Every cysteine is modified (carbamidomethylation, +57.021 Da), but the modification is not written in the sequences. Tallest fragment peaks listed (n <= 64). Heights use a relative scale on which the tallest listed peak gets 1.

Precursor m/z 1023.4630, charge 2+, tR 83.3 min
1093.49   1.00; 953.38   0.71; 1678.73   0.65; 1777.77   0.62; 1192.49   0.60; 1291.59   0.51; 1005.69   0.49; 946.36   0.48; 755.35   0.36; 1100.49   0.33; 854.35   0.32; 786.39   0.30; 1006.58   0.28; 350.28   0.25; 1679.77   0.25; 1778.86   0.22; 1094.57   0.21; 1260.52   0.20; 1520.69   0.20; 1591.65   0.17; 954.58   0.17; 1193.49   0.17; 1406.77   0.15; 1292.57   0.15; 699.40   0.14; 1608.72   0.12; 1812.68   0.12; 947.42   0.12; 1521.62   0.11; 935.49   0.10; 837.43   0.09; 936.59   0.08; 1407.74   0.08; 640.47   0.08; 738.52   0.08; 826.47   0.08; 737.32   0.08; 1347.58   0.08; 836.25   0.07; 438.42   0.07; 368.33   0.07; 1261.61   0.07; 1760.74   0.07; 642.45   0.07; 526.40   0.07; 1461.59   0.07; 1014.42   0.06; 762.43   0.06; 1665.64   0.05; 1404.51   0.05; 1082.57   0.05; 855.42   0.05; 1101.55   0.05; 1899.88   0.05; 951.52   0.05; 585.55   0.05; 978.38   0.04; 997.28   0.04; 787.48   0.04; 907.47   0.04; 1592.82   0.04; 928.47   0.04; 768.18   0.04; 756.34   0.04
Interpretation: HMVSANDVVFCSGGFGFSK
Posterior probability: 99%
Chemical formula: C90H132N24O27S2
Explained intensity: 88%
Bonds covered: 17 of 18
Protein: Fumarate reductase 1 (FRD1, P32614)
Peak identities: 350.28 = b3-H2O, 368.33 = b3, 526.40 = b5, 642.45 = y6, 699.40 = y7, 737.32 = b7-H2O, 755.35 = b7, 756.34 = b7 isotope, 786.39 = y8, 787.48 = y8 isotope, 826.47 = a8, 836.25 = b8-H2O, 837.43 = b8-NH3, 854.35 = b8, 855.42 = b8 isotope, 928.47 = y9-H2O, 935.49 = b9-H2O, 946.36 = y9, 947.42 = y9 isotope, 953.38 = b9, 954.58 = b9 isotope, 1014.42 = prec-H2O 2+, 1082.57 = b10-H2O, 1093.49 = y10, 1094.57 = y10 isotope, 1100.49 = b10, 1101.55 = b10 isotope, 1192.49 = y11, 1193.49 = y11 isotope, 1260.52 = b11, 1261.61 = b11 isotope, 1291.59 = y12, 1292.57 = y12 isotope, 1347.58 = b12, 1404.51 = b13, 1406.77 = y13, 1407.74 = y13 isotope, 1461.59 = b14, 1520.69 = y14, 1521.62 = y14 isotope, 1591.65 = y15, 1592.82 = y15 isotope, 1608.72 = b15, 1665.64 = b16, 1678.73 = y16, 1679.77 = y16 isotope, 1760.74 = y17-NH3, 1777.77 = y17, 1778.86 = y17 isotope, 1812.68 = b17, 1899.88 = b18

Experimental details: The sample originates from Saccharomyces cerevisiae. Sample details: run type: fraction series; material: daughter cells; time: one synchronized cell cycle from virgin G1 cells; fraction: 12. enzyme=trypsin. Instrument for these spectra: LTQ Orbitrap. The fragment scans are low resolution (about ±0.5 m/z).